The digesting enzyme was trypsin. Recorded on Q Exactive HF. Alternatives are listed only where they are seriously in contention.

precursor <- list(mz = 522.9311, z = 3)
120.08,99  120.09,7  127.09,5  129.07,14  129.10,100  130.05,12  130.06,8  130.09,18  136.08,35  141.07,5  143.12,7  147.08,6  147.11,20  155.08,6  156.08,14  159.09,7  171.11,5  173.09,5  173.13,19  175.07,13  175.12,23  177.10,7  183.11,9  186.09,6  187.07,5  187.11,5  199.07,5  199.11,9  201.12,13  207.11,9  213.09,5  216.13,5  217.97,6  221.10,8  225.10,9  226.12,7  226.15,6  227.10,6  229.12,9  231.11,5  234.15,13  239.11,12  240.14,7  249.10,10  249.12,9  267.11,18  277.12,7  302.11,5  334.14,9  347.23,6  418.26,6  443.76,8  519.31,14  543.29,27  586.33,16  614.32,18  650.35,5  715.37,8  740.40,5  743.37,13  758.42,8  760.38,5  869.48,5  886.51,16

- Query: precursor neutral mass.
  M = (m/z − 1.00728) × 3 = 1565.771 Da.

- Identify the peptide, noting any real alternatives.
  RETVGAESSMTALSK (firm, 99%)

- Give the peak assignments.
  129.10	y_1-H2O
130.09	y_1-NH3
147.11	y_1
201.12	y_4-NH3 2+
216.13	y_2-H2O
234.15	y_2
347.23	y_3
418.26	y_4
519.31	y_5
543.29	b_5
586.33	a_6
614.32	b_6
650.35	y_6
715.37	a_7
743.37	b_7

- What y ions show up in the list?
  y1, y2, y3, y4, y5 and y6.

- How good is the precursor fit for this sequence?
  Referenced to the computed m/z of 522.9313, the error is -0.3 ppm.